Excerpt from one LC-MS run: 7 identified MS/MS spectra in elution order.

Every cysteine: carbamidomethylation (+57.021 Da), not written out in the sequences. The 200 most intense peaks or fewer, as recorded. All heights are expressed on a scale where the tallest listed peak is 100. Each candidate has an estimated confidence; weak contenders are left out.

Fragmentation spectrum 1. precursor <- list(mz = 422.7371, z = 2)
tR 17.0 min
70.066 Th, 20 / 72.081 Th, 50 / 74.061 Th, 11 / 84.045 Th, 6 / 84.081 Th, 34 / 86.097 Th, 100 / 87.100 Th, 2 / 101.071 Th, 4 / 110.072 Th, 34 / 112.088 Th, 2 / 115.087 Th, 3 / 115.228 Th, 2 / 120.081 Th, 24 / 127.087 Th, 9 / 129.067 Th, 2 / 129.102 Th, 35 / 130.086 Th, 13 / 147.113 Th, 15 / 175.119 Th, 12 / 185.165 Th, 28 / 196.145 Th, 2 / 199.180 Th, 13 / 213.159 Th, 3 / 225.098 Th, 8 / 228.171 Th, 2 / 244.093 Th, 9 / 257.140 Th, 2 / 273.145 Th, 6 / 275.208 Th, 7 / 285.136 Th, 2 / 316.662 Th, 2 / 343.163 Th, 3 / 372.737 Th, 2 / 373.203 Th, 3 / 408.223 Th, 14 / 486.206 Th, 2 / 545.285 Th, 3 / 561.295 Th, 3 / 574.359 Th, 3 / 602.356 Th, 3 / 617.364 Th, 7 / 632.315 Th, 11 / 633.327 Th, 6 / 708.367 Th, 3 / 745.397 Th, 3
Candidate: VLSHGGFK
Conf.: 0.98
Monoisotopic mass: 843.4603 Da
Precursor mass error: -0.8 ppm
Protein's organism: Dreissena polymorpha
Fragment assignments: imm V = 72.081, imm K-NH3 = 84.081, imm L/I = 86.097, imm L/I 13C = 87.100, imm H = 110.072, imm F = 120.081, y1-H2O = 129.102, y1-NH3 = 130.086, y1 = 147.113, a2 = 185.165, b2 = 213.159, int(SH) = 225.098, y5^2+ = 273.145, y6^2+ = 316.662, y7^2+ = 373.203, y4 = 408.223, y5 = 545.285, y6 = 632.315, y7 = 745.397

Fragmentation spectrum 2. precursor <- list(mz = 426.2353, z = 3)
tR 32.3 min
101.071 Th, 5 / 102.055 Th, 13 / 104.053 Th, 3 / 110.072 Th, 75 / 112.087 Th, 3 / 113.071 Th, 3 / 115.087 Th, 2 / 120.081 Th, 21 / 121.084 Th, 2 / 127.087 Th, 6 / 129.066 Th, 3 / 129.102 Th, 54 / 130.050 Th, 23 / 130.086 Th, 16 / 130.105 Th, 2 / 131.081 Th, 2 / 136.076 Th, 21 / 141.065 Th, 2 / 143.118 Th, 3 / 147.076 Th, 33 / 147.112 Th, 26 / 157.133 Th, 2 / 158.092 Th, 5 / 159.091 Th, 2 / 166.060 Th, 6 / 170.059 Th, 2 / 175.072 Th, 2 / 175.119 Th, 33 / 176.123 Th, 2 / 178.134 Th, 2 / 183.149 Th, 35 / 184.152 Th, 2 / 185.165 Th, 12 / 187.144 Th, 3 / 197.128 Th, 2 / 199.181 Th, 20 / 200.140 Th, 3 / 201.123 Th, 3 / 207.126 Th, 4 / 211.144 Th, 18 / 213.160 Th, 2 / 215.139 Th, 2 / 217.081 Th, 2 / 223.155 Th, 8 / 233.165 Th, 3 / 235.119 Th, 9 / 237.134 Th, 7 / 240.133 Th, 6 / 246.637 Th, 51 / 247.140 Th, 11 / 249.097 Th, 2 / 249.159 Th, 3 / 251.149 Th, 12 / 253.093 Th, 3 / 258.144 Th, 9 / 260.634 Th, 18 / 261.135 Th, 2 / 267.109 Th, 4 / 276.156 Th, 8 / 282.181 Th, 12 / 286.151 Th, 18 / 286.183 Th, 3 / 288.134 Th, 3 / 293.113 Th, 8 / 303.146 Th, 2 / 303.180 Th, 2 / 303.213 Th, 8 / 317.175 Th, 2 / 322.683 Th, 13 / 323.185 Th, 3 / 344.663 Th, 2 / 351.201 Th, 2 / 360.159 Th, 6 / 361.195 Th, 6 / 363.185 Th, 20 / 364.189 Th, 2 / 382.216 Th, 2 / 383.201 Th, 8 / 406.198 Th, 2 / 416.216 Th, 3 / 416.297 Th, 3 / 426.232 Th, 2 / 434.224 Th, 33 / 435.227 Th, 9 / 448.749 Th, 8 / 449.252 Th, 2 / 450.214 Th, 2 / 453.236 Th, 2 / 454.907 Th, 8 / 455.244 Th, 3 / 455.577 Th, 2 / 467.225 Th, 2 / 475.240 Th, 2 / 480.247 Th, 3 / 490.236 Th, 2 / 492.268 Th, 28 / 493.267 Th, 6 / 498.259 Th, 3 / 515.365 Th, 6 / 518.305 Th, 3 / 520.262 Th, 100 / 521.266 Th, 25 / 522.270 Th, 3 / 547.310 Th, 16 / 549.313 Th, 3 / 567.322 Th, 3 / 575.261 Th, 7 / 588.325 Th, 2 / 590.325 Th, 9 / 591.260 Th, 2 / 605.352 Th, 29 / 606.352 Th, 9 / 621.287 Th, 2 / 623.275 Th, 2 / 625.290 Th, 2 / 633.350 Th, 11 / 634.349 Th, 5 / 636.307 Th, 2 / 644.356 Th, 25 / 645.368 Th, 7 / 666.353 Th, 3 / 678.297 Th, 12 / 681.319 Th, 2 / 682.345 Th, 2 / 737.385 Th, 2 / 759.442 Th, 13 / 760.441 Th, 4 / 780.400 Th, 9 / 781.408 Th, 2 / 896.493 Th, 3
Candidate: [Acetyl]-SRPHIPIASEK
Conf.: 0.90
Monoisotopic mass: 1275.6935 Da
Precursor mass error: -7.4 ppm
Protein's organism: Dreissena polymorpha
Fragment assignments: a1 = 102.055, imm H = 110.072, imm R-NH3 = 112.087, y1-H2O = 129.102, b1 = 130.050, y1-NH3 = 130.086, y1-H2O 13C = 130.105, y1 = 147.112, int(IP-CO) = 183.149, int(IP-CO) 13C = 184.152, int(PH-CO) = 207.126, int(IP) = 211.144, int(SE) = 217.081, int(HI-CO) = 223.155, int(PH) = 235.119, int(HI) = 251.149, y2-H2O = 258.144, b4^2+ = 260.634, b4^2+ 13C = 261.135, y2 = 276.156, int(PIA) = 282.181, b2 = 286.151, b5^2+ = 317.175, y6^2+ = 322.683, y6^2+ 13C = 323.185, y3 = 363.185, y3 13C = 364.189, b3 = 383.201, y4-H2O = 416.216, y4 = 434.224, y4 13C = 435.227, b8-H2O^2+ = 448.749, b8-H2O^2+ 13C = 449.252, b9-H2O^2+ = 492.268, b4 = 520.262, b4 13C = 521.266, b4 13C2 = 522.270, y5 = 547.310, a5 = 605.352, a5 13C = 606.352, b5 = 633.350, b5 13C = 634.349, y6 = 644.356, b8-H2O = 896.493

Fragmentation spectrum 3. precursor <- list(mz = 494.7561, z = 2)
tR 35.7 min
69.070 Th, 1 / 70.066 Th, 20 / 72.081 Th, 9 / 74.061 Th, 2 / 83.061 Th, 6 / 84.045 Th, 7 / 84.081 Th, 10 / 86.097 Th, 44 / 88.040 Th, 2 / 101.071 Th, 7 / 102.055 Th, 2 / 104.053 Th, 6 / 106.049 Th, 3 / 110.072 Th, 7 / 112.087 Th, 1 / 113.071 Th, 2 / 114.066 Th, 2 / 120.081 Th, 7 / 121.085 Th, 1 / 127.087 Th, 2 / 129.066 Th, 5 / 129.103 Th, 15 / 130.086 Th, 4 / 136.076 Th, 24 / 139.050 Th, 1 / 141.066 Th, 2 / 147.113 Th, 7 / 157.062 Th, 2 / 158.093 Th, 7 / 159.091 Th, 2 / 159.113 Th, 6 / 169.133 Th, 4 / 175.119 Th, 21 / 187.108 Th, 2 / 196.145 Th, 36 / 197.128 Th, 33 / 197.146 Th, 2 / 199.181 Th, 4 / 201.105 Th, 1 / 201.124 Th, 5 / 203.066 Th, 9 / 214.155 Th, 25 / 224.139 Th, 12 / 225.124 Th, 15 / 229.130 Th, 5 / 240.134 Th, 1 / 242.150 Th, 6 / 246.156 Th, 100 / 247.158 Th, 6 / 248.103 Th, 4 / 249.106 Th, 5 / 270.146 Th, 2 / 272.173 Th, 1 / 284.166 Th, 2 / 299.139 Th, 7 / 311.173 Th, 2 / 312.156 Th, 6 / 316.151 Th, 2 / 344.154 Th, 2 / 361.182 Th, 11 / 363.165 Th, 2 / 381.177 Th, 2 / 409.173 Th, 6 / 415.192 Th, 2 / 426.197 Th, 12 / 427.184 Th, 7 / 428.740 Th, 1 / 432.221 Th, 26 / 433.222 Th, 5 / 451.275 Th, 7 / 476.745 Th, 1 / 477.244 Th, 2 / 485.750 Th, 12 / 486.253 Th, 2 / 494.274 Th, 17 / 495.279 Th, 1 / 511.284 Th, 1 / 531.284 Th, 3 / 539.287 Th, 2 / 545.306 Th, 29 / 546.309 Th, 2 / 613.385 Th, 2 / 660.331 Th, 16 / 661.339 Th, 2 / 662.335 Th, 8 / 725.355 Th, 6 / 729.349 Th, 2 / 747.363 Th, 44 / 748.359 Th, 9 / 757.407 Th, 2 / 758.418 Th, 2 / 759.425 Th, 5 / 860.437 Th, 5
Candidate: QLSDIADAR
Conf.: 0.99
Monoisotopic mass: 987.4985 Da
Precursor mass error: -0.9 ppm
Protein's organism: Dreissena polymorpha
Fragment assignments: imm Q-NH3 = 84.045, imm L/I = 86.097, imm D = 88.040, a1 = 101.071, imm R-NH3 = 112.087, y1-NH3 = 158.093, y1 = 175.119, int(LS) = 201.124, int(SD) = 203.066, a2 = 214.155, b2-H2O = 224.139, b2-NH3 = 225.124, y2-NH3 = 229.130, b2 = 242.150, y2 = 246.156, y2 13C = 247.158, b3-H2O = 311.173, b3-NH3 = 312.156, int(LSD) = 316.151, y3-NH3 = 344.154, y3 = 361.182, y4-NH3 = 415.192, b4-H2O = 426.197, b4-NH3 = 427.184, y4 = 432.221, y4 13C = 433.222, parent-H2O^2+ = 485.750, parent-H2O^2+ 13C = 486.253, b5-H2O = 539.287, y5 = 545.306, y5 13C = 546.309, y6 = 660.331, y6 13C = 661.339, y7-H2O = 729.349, y7 = 747.363, y7 13C = 748.359

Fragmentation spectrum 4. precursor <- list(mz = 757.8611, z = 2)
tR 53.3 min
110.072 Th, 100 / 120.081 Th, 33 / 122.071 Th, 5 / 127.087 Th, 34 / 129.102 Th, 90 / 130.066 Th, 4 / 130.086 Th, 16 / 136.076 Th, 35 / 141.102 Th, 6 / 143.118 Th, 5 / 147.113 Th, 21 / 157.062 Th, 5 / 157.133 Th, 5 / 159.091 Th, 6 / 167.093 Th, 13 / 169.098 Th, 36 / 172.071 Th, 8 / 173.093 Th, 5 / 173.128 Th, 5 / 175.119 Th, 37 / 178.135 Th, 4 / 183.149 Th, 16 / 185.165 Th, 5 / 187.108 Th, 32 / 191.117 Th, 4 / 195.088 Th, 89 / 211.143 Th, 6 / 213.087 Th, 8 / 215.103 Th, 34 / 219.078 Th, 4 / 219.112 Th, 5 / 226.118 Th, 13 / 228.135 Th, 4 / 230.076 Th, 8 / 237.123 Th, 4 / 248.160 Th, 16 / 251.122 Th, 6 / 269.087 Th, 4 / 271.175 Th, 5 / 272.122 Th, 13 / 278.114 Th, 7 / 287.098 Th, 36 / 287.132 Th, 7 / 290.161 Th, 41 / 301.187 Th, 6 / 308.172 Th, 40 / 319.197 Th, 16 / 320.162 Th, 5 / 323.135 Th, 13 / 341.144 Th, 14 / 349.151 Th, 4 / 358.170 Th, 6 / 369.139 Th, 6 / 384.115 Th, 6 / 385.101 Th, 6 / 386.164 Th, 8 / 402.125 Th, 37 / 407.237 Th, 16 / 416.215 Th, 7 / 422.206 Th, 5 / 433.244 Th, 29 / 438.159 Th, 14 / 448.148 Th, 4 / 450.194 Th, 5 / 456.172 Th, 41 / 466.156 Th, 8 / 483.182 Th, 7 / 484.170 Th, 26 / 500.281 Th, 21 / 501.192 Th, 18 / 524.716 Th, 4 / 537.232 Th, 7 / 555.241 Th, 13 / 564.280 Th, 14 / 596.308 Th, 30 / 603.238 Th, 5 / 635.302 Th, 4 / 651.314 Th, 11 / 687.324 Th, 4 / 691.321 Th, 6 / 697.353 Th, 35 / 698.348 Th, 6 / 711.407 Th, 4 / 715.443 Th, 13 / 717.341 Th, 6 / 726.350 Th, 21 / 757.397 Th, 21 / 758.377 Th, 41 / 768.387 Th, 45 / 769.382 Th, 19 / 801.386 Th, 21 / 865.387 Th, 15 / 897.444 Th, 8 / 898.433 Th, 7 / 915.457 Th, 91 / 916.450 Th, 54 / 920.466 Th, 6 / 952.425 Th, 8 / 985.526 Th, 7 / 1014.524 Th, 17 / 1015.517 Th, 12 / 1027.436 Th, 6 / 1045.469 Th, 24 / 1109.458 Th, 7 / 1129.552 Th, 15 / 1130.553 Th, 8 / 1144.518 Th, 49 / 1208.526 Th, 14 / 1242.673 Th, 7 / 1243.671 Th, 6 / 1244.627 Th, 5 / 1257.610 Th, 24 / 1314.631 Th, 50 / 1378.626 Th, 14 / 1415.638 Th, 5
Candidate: VDGNDVFATYNATK
Conf.: 0.99
Monoisotopic mass: 1513.7049 Da
Precursor mass error: +1.8 ppm
Protein's organism: Dreissena polymorpha
Fragment assignments: imm F = 120.081, y1-H2O = 129.102, y1-NH3 = 130.086, imm Y = 136.076, y1 = 147.113, a2 = 187.108, b2 = 215.103, y2 = 248.160, b3 = 272.122, int(DGN) = 287.098, y3-H2O = 301.187, y3 = 319.197, int(FAT) = 320.162, int(YNA) = 349.151, a4 = 358.170, b4-NH3 = 369.139, b4 = 386.164, int(DGND) = 402.125, y4-NH3 = 416.215, y4 = 433.244, int(ATYN) = 450.194, b5-H2O = 483.182, b5-NH3 = 484.170, b5 = 501.192, y5 = 596.308, y6 = 697.353, y7 = 768.387, y8-H2O = 897.444, y8-NH3 = 898.433, y8 = 915.457, y9 = 1014.524, y10 = 1129.552, y10 13C = 1130.553, y13 = 1415.638
Likely interfering peptide: HGIVEDWDLM[Oxidation]ER (2+), giving y1 = 175.119, b2 = 195.088, b3 = 308.172, b4 = 407.237, y4 = 564.280, y6 = 865.387, y8 = 1109.458, y9 = 1208.526, y11 = 1378.626

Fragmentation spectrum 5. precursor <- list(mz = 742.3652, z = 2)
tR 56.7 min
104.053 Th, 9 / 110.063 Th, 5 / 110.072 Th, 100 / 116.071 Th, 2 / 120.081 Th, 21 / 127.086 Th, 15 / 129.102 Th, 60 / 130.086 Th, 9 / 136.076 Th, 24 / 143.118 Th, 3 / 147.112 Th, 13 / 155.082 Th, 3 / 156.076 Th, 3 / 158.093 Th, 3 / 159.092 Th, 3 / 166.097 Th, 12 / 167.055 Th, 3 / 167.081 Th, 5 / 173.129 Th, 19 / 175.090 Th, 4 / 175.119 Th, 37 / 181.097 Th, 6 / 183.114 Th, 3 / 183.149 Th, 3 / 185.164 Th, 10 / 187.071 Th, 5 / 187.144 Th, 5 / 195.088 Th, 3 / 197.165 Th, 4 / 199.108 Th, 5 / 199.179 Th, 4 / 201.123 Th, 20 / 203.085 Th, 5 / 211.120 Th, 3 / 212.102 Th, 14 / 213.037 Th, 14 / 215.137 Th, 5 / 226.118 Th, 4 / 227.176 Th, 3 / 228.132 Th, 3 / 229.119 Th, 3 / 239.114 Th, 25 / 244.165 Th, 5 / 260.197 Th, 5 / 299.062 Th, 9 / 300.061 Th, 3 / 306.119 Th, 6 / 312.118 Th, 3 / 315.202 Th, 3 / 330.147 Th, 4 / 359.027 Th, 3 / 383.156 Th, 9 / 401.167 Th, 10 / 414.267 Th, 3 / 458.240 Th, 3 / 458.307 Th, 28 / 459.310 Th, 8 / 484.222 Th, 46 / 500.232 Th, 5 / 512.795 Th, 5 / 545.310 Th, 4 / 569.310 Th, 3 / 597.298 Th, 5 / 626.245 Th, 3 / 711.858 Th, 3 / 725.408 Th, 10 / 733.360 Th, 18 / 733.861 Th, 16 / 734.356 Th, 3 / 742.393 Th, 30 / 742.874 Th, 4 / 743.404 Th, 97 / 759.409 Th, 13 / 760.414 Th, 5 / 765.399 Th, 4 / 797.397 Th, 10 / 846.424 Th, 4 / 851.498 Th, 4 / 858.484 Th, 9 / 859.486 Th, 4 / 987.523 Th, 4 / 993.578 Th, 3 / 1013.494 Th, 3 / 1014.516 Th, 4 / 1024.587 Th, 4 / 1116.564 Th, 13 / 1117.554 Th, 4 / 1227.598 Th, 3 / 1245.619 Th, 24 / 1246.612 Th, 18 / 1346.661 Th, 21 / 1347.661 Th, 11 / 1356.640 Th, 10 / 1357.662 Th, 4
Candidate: HTEEEVWDIAVR
Conf.: 0.99
Monoisotopic mass: 1482.7103 Da
Precursor mass error: +3.7 ppm
Protein's organism: Dreissena polymorpha
Fragment assignments: imm H = 110.072, y1-NH3 = 158.093, imm W = 159.092, y1 = 175.119, a2 = 211.120, b2 = 239.114, y4 = 458.307, y4 13C = 459.310, b5 = 626.245, parent-H2O^2+ = 733.360, parent-H2O^2+ 13C = 733.861, parent-H2O^2+ 13C2 = 734.356, y6 = 759.409, y6 13C = 760.414, y7 = 858.484, y7 13C = 859.486, y8 = 987.523, y9 = 1116.564, y10-H2O = 1227.598, y10 = 1245.619, y10 13C = 1246.612, y11 = 1346.661, y11 13C = 1347.661

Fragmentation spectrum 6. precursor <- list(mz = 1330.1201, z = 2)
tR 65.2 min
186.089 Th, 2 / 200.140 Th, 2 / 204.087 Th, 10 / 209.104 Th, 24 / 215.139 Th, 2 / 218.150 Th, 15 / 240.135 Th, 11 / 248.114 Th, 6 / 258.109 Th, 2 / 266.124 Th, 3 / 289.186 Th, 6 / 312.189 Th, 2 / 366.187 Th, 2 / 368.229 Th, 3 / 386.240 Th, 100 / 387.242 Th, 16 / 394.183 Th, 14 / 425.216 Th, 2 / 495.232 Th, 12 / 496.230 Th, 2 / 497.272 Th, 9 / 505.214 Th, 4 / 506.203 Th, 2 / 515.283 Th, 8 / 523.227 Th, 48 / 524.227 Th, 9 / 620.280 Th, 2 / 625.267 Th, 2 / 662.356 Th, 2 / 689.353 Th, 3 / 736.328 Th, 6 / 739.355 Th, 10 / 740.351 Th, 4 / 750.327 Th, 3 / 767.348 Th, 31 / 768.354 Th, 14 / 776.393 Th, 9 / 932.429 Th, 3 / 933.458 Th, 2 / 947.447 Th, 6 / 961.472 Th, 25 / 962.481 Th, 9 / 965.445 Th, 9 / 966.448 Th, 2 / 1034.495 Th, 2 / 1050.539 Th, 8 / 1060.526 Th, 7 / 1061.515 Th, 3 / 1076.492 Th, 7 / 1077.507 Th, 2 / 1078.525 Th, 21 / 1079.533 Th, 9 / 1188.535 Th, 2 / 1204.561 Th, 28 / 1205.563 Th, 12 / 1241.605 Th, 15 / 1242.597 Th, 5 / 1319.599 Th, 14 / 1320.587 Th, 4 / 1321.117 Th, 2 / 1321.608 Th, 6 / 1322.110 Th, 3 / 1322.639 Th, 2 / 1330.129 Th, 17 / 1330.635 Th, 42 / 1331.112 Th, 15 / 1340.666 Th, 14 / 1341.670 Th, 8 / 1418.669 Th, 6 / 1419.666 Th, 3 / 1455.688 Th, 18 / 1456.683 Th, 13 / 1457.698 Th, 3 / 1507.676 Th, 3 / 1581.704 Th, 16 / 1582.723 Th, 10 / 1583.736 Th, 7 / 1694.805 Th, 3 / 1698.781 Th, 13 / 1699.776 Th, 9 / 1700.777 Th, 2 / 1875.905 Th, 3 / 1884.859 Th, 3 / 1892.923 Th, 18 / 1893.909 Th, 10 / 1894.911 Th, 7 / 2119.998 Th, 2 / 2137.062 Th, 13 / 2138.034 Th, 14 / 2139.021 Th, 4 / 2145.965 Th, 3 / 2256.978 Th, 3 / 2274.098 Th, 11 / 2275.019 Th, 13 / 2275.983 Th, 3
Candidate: HAGQEPFPTIYVDGADGQNFEPAAK
Conf.: 0.99
Monoisotopic mass: 2658.2350 Da
Precursor mass error: -3.5 ppm
Protein's organism: Dreissena polymorpha
Fragment assignments: int(GQ) = 186.089, y2-H2O = 200.140, b2 = 209.104, int(TI) = 215.139, y2 = 218.150, int(PAA) = 240.135, b3-H2O = 248.114, int(QE) = 258.109, b3 = 266.124, y3 = 289.186, a4 = 366.187, y4-H2O = 368.229, y4 = 386.240, y4 13C = 387.242, b4 = 394.183, a5 = 495.232, y5-H2O = 497.272, b5-H2O = 505.214, b5-NH3 = 506.203, y5 = 515.283, b5 = 523.227, b5 13C = 524.227, b6 = 620.280, y6 = 662.356, int(PTIYVD) = 689.353, a7 = 739.355, b7-NH3 = 750.327, b7 = 767.348, b7 13C = 768.354, y7 = 776.393, b9-H2O = 947.447, y9 = 961.472, y9 13C = 962.481, b9 = 965.445, b9 13C = 966.448, a10 = 1050.539, b10-H2O = 1060.526, b10-NH3 = 1061.515, y10 = 1076.492, b10 = 1078.525, b10 13C = 1079.533, y12 = 1204.561, y12 13C = 1205.563, b11 = 1241.605, y13 = 1319.599, parent-H2O^2+ = 1321.117, parent-NH3^2+ = 1321.608, parent-NH3^2+ 13C = 1322.110, b12-H2O = 1322.639, parent^2+ = 1330.129, parent^2+ 13C = 1330.635, b12 = 1340.666, b12 13C = 1341.670, y14 = 1418.669, y14 13C = 1419.666, b13 = 1455.688, b13 13C = 1456.683, b13 13C2 = 1457.698, y15 = 1581.704, y16 = 1694.805, b16 = 1698.781, b16 13C = 1699.776, b16 13C2 = 1700.777, y18-NH3 = 1875.905, y18 = 1892.923, y20-NH3 = 2119.998, b21-NH3 = 2256.978

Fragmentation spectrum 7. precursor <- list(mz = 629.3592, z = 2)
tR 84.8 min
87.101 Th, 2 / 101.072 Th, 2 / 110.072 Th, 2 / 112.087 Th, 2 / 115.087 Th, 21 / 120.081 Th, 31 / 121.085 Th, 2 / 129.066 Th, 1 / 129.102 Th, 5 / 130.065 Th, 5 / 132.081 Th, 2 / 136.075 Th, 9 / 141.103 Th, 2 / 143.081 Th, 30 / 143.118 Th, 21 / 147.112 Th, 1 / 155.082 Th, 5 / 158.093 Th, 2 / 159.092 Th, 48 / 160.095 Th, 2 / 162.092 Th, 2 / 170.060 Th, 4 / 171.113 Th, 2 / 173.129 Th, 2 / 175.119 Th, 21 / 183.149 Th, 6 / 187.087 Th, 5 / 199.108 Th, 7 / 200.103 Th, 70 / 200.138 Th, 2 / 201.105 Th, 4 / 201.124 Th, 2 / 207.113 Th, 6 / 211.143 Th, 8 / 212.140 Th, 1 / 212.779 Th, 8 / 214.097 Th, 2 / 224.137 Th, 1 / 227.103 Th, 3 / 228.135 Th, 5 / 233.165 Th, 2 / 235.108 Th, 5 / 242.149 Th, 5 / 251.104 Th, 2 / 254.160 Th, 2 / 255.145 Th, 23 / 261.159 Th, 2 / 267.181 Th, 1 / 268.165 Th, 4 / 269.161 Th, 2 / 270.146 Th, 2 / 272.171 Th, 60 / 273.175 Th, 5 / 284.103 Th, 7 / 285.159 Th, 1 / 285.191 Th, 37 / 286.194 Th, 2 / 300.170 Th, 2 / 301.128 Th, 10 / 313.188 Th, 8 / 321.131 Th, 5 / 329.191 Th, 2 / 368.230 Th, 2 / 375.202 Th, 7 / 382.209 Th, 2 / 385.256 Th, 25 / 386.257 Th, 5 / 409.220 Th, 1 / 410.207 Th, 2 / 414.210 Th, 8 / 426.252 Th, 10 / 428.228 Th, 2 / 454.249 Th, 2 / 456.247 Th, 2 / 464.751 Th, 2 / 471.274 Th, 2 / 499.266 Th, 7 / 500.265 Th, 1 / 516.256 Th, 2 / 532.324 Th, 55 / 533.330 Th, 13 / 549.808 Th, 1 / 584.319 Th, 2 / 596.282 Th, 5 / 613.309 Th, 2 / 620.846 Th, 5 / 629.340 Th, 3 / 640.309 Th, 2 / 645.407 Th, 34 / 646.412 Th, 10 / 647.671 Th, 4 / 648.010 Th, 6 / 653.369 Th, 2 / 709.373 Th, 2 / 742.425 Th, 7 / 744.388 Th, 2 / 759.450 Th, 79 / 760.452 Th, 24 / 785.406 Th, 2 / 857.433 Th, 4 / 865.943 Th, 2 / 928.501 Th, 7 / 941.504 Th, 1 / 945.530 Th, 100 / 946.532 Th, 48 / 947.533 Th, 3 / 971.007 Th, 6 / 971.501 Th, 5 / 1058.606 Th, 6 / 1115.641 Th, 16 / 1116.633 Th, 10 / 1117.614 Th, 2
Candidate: AAGLWNLFLPR
Conf.: 0.99
Monoisotopic mass: 1256.7030 Da
Precursor mass error: +0.7 ppm
Protein's organism: Dreissena polymorpha
Fragment assignments: int(AG-CO) = 101.072, imm R-NH3 = 112.087, a2 = 115.087, imm F = 120.081, imm F 13C = 121.085, int(AG) = 129.066, b2 = 143.081, int(GL-CO) = 143.118, y1-NH3 = 158.093, imm W = 159.092, imm W 13C = 160.095, int(GL) = 171.113, y1 = 175.119, int(LP-CO) = 183.149, b3 = 200.103, int(NL-CO) = 200.138, b3 13C = 201.105, int(LP) = 211.143, int(NL) = 228.135, int(LF-CO) = 233.165, int(AGL) = 242.149, y2-H2O = 254.160, y2-NH3 = 255.145, int(LF) = 261.159, y2 = 272.171, y2 13C = 273.175, a4 = 285.191, a4 13C = 286.194, int(LW) = 300.170, int(WN) = 301.128, b4 = 313.188, y3-NH3 = 368.230, int(NLF) = 375.202, y3 = 385.256, y3 13C = 386.257, int(LWN) = 414.210, int(AGLW) = 428.228, y7-NH3^2+ = 464.751, a5 = 471.274, b5 = 499.266, b5 13C = 500.265, y4 = 532.324, y4 13C = 533.330, y9-NH3^2+ = 549.808, b6-NH3 = 596.282, b6 = 613.309, parent-NH3^2+ = 620.846, y5 = 645.407, y5 13C = 646.412, b7-NH3 = 709.373, y6-NH3 = 742.425, y6 = 759.450, y6 13C = 760.452, y7-NH3 = 928.501, y7 = 945.530, y7 13C = 946.532, y7 13C2 = 947.533, y8 = 1058.606, y9 = 1115.641

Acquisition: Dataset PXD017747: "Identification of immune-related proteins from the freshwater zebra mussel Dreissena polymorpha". The origin of the sample is Dreissena polymorpha. Protease: trypsin. Mass spectrometer used: Q Exactive HF.